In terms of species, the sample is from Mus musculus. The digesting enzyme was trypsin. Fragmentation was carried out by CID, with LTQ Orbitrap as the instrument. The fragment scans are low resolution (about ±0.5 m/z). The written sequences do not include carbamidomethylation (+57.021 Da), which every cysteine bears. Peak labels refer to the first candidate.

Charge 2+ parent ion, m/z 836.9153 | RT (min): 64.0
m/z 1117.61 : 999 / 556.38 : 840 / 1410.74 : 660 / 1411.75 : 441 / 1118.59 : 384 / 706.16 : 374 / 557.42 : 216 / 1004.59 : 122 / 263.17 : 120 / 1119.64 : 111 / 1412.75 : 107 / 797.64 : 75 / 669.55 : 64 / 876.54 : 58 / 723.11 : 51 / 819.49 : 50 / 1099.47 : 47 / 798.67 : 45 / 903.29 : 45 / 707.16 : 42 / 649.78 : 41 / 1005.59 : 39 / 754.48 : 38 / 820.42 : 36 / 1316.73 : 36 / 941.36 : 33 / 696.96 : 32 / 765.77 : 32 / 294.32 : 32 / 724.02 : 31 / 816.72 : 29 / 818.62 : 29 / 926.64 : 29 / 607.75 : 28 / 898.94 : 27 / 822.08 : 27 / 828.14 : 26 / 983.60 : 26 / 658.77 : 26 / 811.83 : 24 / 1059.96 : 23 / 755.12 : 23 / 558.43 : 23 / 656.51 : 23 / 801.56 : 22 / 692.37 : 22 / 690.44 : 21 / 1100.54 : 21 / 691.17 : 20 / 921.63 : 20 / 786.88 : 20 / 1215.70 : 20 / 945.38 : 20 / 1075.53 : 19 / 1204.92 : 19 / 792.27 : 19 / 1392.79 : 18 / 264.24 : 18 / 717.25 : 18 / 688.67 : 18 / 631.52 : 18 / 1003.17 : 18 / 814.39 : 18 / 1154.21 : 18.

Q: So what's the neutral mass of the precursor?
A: M = (m/z − 1.00728) × 2 = 1671.816 Da.

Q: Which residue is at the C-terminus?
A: F, phenylalanine.

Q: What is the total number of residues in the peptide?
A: The peptide has 15 residues.

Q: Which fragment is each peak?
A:
| m/z | ion |
|---|---|
| 263.17 | y2 |
| 556.38 | y5 |
| 557.42 | y5 iso1 |
| 669.55 | y6 |
| 690.44 | b6 |
| 706.16 | b13++ |
| 723.11 | y13++ |
| 797.64 | y7 |
| 798.67 | y7 iso1 |
| 828.14 | prec-H2O++ |
| 876.54 | b8 |
| 926.64 | y8 |
| 983.60 | y9 |
| 1004.59 | b9 |
| 1005.59 | b9 iso1 |
| 1099.47 | b10-H2O |
| 1117.61 | b10 |
| 1118.59 | b10 iso1 |
| 1316.73 | y12 |
| 1392.79 | b13-H2O |
| 1410.74 | b13 |
| 1411.75 | b13 iso1 |

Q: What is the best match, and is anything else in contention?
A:
#1 DLQGM[+15.9949]EGEKLPPVPF	0.99